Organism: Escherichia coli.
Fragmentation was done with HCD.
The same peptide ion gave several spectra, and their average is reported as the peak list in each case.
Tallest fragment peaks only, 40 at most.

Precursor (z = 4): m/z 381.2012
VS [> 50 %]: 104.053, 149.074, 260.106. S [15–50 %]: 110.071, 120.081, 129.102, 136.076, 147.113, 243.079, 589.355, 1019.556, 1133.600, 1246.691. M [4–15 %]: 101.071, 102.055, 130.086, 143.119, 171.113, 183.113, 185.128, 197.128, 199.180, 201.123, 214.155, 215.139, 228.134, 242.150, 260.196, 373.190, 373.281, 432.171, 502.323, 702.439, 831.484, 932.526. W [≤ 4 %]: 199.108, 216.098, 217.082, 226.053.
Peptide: M[Oxidation]QLNSTEISELIK (prob. 99%)
Calculated mass: 1520.7756 Da; Protein match: ATP synthase subunit alpha (atpA, P0ABB0); Residues: 1-13; Stretches of unproven order: M1-Q2
Marked peaks: 101.071 is imm. Q | 102.055 is imm. E | 104.053 is imm. M | 129.102 is y1-H2O | 130.086 is y1-NH3 | 147.113 is y1 | 183.113 is int. IS-H2O | 201.123 is int. IS | 214.155 is int. QL-CO | 217.082 is int. SE | 228.134 is int. LN | 242.150 is int. QL | 260.196 is y2 | 373.281 is y3 | 432.171 is int. NSTE | 502.323 is y4 | 589.355 is y5 | 702.439 is y6 | 831.484 is y7 | 932.526 is y8 | 1019.556 is y9 | 1133.600 is y10 | 1246.691 is y11